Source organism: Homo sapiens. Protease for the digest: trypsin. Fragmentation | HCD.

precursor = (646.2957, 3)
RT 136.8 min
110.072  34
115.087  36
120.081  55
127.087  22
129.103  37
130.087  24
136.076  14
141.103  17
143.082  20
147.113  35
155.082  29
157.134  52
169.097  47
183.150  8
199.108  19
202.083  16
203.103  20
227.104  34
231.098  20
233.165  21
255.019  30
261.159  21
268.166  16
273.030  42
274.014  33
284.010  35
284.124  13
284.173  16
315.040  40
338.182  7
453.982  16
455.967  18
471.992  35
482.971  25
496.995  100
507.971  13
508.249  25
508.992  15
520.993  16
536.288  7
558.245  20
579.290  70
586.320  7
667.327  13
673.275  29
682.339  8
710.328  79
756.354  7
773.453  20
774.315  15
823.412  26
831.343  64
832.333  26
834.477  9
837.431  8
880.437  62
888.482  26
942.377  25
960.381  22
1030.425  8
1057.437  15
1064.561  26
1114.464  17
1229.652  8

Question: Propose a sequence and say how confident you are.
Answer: (+43.01)-VLDHAMIGPEGTDNC(+57.02)HK
Reliability: near certain

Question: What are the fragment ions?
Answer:
110.07  H immonium
115.09  a1
129.10  y1-H2O
130.09  y1-NH3
143.08  b1
147.11  y1
268.17  internal IGP
284.12  internal GPE
284.17  y2
508.25  b4
558.25  y4
579.29  b5
673.28  y5
682.34  a6
710.33  b6
774.32  y6
823.41  b7
831.34  y7
880.44  b8
942.38  y8-H2O
960.38  y8
1057.44  y9
1114.46  y10

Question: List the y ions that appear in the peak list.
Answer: y1, y2, y4, y5, y6, y7, y8, y9 and y10.

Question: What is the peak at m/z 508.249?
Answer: That peak, m/z 508.249, is b4: the first 4 residues (VLDH), charge 1+.